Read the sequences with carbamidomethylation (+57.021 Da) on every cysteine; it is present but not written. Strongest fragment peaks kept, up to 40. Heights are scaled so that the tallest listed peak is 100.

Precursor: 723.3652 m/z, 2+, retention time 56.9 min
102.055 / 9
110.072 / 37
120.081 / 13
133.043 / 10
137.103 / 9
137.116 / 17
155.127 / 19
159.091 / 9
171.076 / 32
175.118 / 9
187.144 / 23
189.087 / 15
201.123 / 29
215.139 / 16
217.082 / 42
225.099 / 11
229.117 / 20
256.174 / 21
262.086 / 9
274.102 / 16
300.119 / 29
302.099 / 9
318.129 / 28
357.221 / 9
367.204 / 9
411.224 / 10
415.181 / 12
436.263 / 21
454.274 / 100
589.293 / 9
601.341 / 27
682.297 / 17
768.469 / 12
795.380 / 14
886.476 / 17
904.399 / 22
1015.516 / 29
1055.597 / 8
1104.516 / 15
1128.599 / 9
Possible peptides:
#1 CTETWSLNSLVK[Label:13C(6)15N(2)] (prob. 0.60)
Observed mass: 1444.716 Da
Annotation:
102.055 / 9 (E immonium)
110.072 / 37 (?)
120.081 / 13 (?)
133.043 / 10 (a1)
137.103 / 9 (?)
137.116 / 17 (y1-H2O)
155.127 / 19 (y1)
159.091 / 9 (W immonium)
171.076 / 32 (?)
175.118 / 9 (?)
187.144 / 23 (?)
189.087 / 15 (?)
201.123 / 29 (?)
215.139 / 16 (?)
217.082 / 42 (?)
225.099 / 11 (?)
229.117 / 20 (?)
256.174 / 21 (?)
262.086 / 9 (b2)
274.102 / 16 (?)
300.119 / 29 (?)
302.099 / 9 (?)
318.129 / 28 (?)
357.221 / 9 (?)
367.204 / 9 (?)
411.224 / 10 (?)
415.181 / 12 (?)
436.263 / 21 (?)
454.274 / 100 (?)
589.293 / 9 (?)
601.341 / 27 (?)
682.297 / 17 (?)
768.469 / 12 (y7)
795.380 / 14 (?)
886.476 / 17 (?)
904.399 / 22 (?)
1015.516 / 29 (?)
1055.597 / 8 (y9)
1104.516 / 15 (?)
1128.599 / 9 (?)

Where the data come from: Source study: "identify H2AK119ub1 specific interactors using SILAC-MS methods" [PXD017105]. Source organism: Homo sapiens. Recorded for this sample: strain: HEK293T; material: nuclear extract pull-down; extract: mononucleosome pull-down, in-gel digest; bait: H2AK119ub1 mononucleosome and unmodified H2A mononucleosome mixed. The peptides result from digestion with trypsin. How were the spectra acquired? On Q Exactive, using HCD.